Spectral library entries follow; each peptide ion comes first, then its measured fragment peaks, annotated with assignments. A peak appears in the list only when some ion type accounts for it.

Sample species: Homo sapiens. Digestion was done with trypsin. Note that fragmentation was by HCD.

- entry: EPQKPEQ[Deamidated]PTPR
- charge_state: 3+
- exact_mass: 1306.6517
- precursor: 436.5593
  peak_mz  Int. [%]       Ion
  175.119        18        y1
  199.108        19        a2
  209.092        34    b2-H2O
  226.120         5   int. PQ
  227.103        21        b2
  235.640        29      y4++
  255.146         7    y2-NH3
  272.173        43        y2
  337.151        30    b3-H2O
  356.146        21 int. PEQ[Deamidated]
  373.219        13        y3
  413.209        20      y7++
  452.261        26    y4-H2O
  465.247         5    b4-H2O
  466.234         6    b4-NH3
  470.272       100        y4
  477.255         5      y8++
  477.759         6 y8++ isotope
  532.769         5  y9-NH3++
  581.304        12    y5-H2O
  599.315         6        y5
  691.344        17    b6-H2O
  825.411        20        y7
END
Estimated confidence: confident

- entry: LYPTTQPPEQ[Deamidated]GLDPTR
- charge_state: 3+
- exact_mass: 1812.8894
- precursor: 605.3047
  peak_mz  Int. [%]       Ion
  136.076        36     Imm-Y
  171.113         7   int. GL
  175.119         9        y1
  181.097         4 int. PT-H2O
  195.113         6   int. PP
  199.108        13   int. PT
  227.103         5   int. PE
  230.113         4   int. TQ
  249.160        46        a2
  277.155        14        b2
  282.144        14 int. PTT-H2O
  300.154         5  int. PTT
  324.155        10  int. PPE
  373.219       100        y3
  428.214        32 int. PTTQ
  453.197         8 int. PPEQ[Deamidated]
  488.246        22        y4
  507.249        15      y9++
  510.219         5 int. PPEQ[Deamidated]G
  525.267         8 int. PTTQP
  555.776        72     y10++
  601.330         7        y5
  658.351        32        y6
  686.349         5    b6-H2O
  704.357         7        b6
  769.380         9     y14++
  787.395        18        y7
  898.421         5    y8-H2O
  916.437        10        y8
 1013.490        21        y9
 1110.542        32       y10
END
Estimated confidence: confident

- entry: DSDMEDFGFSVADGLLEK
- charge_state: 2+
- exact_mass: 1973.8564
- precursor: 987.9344
  peak_mz  Int. [%]       Ion
  104.053        17     Imm-M
  120.081        32     Imm-F
  129.103        19    y1-H2O
  147.113        20        y1
  185.056        17    b2-H2O
  203.067        11        b2
  219.080        10 int. DM-CO
  247.075        12   int. DM
  258.145        10    y2-H2O
  261.091        15   int. ME
  276.156        12        y2
  300.083        34    b3-H2O
  318.094       100        b3
  376.118        21  int. DME
  389.240        27        y3
  449.133        11        b4
  559.346        47        y5
  578.177        10        b5
  674.373        24        y6
  675.195         9    b6-H2O
  693.205        11        b6
  745.410        39        y7
  840.272         8        b7
  844.476        16        y8
  931.512        56        y9
 1078.583        21       y10
 1135.602        75       y11
 1282.672        31       y12
 1397.698        28       y13
 1526.749        12       y14
END
Estimated confidence: confident

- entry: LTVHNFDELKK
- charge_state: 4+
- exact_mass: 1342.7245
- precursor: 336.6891
  peak_mz  Int. [%]       Ion
  110.071        45     Imm-H
  120.081        44     Imm-F
  129.102        97    y1-H2O
  130.086        22    y1-NH3
  147.113        27        y1
  173.129       100 int. TV-CO
  187.144         7        a2
  194.650        12      y3++
  201.124         8   int. TV
  237.135        21   int. VH
  242.187        11   int. LK
  245.077         9   int. DE
  250.166        16  y4-H2O++
  252.109        32   int. HN
  257.198         9    y2-H2O
  258.182         7    y2-NH3
  275.208        31        y2
  344.182        14     y8+++
  351.178        10  int. VHN
  388.292        18        y3
  399.178         9  int. HNF
  452.225        14 int. TVHN
  499.324        13    y4-H2O
  506.189         7 int. NFDE
  514.205        21 int. HNFD
  515.770        26      y8++
  517.335        16        y4
  632.362        15        y5
  779.431         7        y6
END
Estimated confidence: confident

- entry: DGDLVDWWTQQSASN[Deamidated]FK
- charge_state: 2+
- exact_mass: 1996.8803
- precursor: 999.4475
  peak_mz  Int. [%]       Ion
  159.091        10     Imm-W
  173.056         7        b2
  288.083       100        b3
  294.181        31        y2
  373.171        34        a4
  401.167        68        b4
  409.208        10        y3
  496.240        21        y4
  500.236        21        b5
  615.260         9        b6
  654.308         9        y6
  765.337         6    y7-NH3
  782.362         7        y7
 1011.474        47        y9
 1197.560        36       y10
 1383.635        10       y11
END
Estimated confidence: confident

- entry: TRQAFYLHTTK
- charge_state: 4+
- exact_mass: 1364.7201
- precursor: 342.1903
  peak_mz  Int. [%]       Ion
  101.072         8     Imm-Q
  110.073        23     Imm-H
  120.082       100     Imm-F
  129.103        20    y1-H2O
  130.087        13    y1-NH3
  136.077        76     Imm-Y
  147.114        17        y1
  239.116        11   int. HT
  240.147         5    b2-H2O
  241.131        15    b2-NH3
  243.639         5      y4++
  251.152        11   int. LH
  258.158        17        b2
  300.181         5      y5++
  331.200        12    y3-H2O
  349.211        15        y3
  381.714         7      y6++
  386.217        18        b3
  414.216         7  int. YLH
  429.260         8        a4
  440.228         9    b4-NH3
  457.255        14        b4
  468.260        10    y4-H2O
  486.270        24        y4
  599.356        18        y5
  762.422         8        y6
END
Estimated confidence: confident